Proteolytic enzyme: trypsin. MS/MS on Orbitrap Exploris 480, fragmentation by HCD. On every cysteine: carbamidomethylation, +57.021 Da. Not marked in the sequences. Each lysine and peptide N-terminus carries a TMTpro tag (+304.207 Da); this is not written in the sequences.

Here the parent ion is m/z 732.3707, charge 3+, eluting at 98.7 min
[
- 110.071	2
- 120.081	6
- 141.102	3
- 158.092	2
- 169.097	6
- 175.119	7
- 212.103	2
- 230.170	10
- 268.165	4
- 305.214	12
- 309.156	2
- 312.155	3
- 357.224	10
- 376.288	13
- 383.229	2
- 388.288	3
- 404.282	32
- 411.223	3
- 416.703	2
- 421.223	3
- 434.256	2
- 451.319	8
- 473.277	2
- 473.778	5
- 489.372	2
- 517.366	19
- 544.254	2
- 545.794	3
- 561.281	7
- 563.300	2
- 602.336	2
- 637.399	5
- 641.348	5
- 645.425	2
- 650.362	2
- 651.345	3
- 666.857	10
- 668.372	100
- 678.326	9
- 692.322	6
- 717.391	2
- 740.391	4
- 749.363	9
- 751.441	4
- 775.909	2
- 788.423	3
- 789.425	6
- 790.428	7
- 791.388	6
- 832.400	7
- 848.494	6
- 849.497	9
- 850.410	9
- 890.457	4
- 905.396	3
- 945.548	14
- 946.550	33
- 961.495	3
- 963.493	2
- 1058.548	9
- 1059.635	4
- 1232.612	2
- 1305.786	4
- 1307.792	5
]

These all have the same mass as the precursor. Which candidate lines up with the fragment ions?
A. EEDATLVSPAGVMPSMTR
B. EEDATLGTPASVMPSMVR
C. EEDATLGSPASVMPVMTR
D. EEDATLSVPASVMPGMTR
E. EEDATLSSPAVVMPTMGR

EEDATLSSPAVVMPTMGR, listed as E. b and y ions with a match: 8 for A, 8 for B, 8 for C, 11 for D and 14 for E.

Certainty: 0.99
Ions assigned: 158.09 is y1-NH3, 175.12 is y1, 305.21 is intact tag, 434.26 is b1, 544.25 is y5-NH3, 561.28 is y5, 563.30 is b2, 678.33 is b3, 692.32 is y6, 749.36 is b4, 791.39 is y7, 832.40 is b5-H2O, 850.41 is b5, 890.46 is y8, 961.50 is y9, 963.49 is b6, 1058.55 is y10, 1232.61 is y12